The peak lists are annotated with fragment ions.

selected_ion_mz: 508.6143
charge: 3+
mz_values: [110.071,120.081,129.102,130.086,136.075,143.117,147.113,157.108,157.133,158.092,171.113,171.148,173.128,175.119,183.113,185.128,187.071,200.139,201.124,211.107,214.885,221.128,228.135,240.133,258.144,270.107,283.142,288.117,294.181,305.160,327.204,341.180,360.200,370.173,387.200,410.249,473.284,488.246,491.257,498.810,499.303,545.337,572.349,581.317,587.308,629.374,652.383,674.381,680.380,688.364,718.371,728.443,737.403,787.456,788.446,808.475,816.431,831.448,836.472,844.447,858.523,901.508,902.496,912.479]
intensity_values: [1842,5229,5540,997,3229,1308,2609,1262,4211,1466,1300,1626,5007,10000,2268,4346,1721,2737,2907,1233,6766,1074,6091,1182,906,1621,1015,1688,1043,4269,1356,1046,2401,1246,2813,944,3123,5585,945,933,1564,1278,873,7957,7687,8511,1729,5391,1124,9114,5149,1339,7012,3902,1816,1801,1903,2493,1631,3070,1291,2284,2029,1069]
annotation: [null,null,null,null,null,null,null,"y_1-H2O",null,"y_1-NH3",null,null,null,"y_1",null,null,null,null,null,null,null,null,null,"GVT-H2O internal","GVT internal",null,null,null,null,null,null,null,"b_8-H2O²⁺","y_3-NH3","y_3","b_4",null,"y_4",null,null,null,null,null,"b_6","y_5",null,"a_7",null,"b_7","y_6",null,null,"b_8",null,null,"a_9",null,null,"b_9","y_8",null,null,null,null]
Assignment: RGPVGNVGVTVTPDR (confidence 99%)
Modified residues: none | Chemical formula: C64H110N22O21 | Mass error: -0.3 ppm | Explained intensity: 36% | Cleavages seen: 9 of 14 | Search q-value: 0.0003 | Protein: Subtilisin-like protease (BRADI_2g51440v3, A0A0Q3N0I0) | Residues: 706-720 | Precursor neutral mass: 1522.821 Da | Order taken from the database: R1-V4, G5-N6, P13-D14

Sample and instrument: The sample was prepared from Brachypodium distachyon. Sample conditions: material: leaf; health: healthy; extract: co-immunoprecipitation eluate, in-gel trypsin digest. Digestion enzyme: trypsin. The mass spectrometer used for acquisition was Q Exactive HF. Charge deconvolution was applied to those fragments whose charge was readable.